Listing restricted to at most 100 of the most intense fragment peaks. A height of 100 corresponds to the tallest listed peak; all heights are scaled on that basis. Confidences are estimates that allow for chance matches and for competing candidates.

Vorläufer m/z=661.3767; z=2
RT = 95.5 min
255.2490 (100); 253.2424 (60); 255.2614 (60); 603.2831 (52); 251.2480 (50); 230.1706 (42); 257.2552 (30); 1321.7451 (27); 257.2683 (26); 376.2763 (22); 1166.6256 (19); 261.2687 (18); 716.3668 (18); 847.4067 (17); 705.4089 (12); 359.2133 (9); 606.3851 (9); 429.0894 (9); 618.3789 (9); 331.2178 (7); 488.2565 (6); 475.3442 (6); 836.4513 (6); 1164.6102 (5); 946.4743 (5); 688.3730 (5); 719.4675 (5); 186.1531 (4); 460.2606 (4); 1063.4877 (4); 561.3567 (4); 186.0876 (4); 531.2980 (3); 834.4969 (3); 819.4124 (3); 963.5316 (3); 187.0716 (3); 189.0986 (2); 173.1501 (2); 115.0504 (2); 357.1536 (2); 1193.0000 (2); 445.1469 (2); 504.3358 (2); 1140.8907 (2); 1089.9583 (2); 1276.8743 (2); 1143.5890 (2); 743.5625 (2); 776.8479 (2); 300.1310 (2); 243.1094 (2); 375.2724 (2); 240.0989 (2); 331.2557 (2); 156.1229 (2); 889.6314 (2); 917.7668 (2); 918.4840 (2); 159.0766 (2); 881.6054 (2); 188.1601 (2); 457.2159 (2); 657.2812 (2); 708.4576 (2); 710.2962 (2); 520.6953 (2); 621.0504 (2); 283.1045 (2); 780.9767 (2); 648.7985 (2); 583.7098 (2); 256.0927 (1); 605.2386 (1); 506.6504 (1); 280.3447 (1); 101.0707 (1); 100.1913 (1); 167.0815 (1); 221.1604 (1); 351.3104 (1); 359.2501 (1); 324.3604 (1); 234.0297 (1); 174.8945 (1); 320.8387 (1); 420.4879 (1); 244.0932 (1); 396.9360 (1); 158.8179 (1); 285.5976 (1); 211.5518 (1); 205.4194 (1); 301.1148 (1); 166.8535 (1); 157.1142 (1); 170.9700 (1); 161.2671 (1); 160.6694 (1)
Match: [+229.1629]-EEDIMVK[+229.1629] 99%
Monoisotopic mass: 1320.7365 Da
Error: +1.8 ppm
Matched intensity: 32%
Backbone bonds with an ion: 6 of 6
Source protein: Cystathionine beta-synthase (A0A3Q2D3F5)
Protein positions: 423-429
Species: Cyprinodon variegatus
Stretches of unproven order: none
Fragment ions: 230.1706 tag ion; 331.2178 a1; 359.2133 b1; 359.2501 y1-NH3; 376.2763 y1; 460.2606 a2; 475.3442 y2; 488.2565 b2; 603.2831 b3; 606.3851 y3; 688.3730 a4; 716.3668 b4; 719.4675 y4; 819.4124 a5; 834.4969 y5; 847.4067 b5; 918.4840 a6; 946.4743 b6; 963.5316 y6; 1321.7451 prec

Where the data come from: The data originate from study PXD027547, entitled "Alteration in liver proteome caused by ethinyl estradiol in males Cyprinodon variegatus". Derived from Cyprinodon variegatus. Sample conditions: run type: fraction series; material: liver; sex: male; TMT mix: 5 ethinyl estradiol 100 ng/L pools and 5 solvent control (DMSO) pools; time: 7 days exposure. The sample was digested using trypsin. The instrument in this experiment was LTQ Orbitrap Elite.